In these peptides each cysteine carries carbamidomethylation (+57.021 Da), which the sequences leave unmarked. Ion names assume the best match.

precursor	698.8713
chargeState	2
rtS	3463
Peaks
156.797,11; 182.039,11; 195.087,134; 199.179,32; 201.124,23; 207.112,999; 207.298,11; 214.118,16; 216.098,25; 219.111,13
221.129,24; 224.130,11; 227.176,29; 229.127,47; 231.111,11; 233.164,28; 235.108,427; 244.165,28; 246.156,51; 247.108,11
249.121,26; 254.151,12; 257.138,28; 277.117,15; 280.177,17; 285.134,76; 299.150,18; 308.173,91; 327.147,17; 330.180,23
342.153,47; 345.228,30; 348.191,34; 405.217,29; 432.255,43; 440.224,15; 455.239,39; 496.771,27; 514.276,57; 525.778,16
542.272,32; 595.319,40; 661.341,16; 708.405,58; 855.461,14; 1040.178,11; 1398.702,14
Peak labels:
246.156 y2 +AR
345.228 y3 +V
432.255 y4 +S
595.319 y5 +Y
708.405 y6 +I
855.461 y7 +F
496.771 y8++ +H
235.108 b2 +SF
348.191 b3 +L
405.217 b4 +G
542.272 b5 +H
229.127 y2-NH3
330.180 b3-H2O
207.112 a2
514.276 a5
195.087 int. GH
257.138 int. HF-CO
285.134 int. HF
308.173 int. LGH
455.239 int. FLGH
Call: SFLGHFIYSVAR, 99%
Modified residues: none
Formula: C67H97N17O16
Theoretical neutral mass: 1395.7299 Da
Error: -1.3 ppm
Explained intensity: 82%
Backbone bonds with an ion: 9 of 11
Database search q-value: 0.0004
Measured neutral mass: 1395.728 Da
Peptide ends: one end was not made by the enzyme

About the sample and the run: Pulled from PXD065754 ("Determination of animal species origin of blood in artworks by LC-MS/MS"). Digest: trypsin. The data come from timsTOF HT.